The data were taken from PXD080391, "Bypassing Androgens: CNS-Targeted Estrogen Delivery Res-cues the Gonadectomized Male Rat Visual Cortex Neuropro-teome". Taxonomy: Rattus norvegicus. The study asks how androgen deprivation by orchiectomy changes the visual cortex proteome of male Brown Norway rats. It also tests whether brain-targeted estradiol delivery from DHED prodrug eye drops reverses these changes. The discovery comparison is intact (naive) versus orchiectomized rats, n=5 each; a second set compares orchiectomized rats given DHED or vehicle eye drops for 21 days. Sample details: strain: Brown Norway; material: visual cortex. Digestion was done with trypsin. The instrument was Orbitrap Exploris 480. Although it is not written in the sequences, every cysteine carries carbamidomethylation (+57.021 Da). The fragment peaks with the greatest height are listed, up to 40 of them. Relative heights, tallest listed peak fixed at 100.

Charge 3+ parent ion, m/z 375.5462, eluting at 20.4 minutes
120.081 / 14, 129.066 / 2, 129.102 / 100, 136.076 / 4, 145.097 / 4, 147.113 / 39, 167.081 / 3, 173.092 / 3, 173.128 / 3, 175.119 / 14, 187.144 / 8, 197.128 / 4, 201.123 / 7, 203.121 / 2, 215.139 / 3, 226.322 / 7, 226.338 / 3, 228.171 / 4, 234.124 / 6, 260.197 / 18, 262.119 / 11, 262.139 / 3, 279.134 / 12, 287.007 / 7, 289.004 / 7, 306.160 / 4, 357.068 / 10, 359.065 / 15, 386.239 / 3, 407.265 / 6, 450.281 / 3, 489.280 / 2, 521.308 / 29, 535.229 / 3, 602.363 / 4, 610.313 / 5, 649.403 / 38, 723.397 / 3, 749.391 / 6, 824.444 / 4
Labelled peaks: none made
Matches: unassigned